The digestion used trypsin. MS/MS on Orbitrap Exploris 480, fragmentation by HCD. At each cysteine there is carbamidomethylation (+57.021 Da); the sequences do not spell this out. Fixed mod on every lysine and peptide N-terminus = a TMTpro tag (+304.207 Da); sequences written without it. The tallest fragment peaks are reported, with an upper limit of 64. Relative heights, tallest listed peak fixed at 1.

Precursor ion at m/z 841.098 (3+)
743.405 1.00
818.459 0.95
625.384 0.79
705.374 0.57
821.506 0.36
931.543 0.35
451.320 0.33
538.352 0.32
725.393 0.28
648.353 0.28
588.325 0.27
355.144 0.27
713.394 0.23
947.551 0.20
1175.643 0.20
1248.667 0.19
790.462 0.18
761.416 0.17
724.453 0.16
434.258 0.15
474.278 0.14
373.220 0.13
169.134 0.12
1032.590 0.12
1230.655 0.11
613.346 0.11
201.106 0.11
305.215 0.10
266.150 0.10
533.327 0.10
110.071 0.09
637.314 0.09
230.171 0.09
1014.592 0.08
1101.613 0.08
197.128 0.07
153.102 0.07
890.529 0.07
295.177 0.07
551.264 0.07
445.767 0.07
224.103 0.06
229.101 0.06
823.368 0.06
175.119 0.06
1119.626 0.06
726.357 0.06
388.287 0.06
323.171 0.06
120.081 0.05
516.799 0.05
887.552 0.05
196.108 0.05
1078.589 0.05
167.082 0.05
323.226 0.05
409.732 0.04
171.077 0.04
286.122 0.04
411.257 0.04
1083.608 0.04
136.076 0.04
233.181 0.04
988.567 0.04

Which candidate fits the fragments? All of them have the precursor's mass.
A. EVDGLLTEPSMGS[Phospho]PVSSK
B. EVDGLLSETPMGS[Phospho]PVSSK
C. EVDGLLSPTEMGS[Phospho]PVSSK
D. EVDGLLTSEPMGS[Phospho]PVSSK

Option: D; peptide: EVDGLLTSEPMGS[Phospho]PVSSK. Series b and y, matched ions: 13 for A, 14 for B, 12 for C and 16 for D.

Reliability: almost certain
Labelled peaks: 451.320: y1, 538.352: y2, 625.384: y3, 724.453: y4, 821.506: y5, 411.257: y5 2+, 637.314: y9 2+, 434.258: b1, 533.327: b2, 648.353: b3, 705.374: b4, 818.459: b5, 931.543: b6, 1032.590: b7, 1119.626: b8, 1248.667: b9, 890.529: y6-H3PO4, 445.767: y6-H3PO4 2+, 947.551: y7-H3PO4, 474.278: y7-H3PO4 2+, 1078.589: y8-H3PO4, 1175.643: y9-H3PO4, 588.325: y9-H3PO4 2+, 1101.613: b8-H2O, 1230.655: b9-H2O, 790.462: a5, 169.134: int(PV-CO), 197.128: int(PV), 201.106: int(PM-CO), 229.101: int(PM), 286.122: int(PMG), 305.215: cleaved tag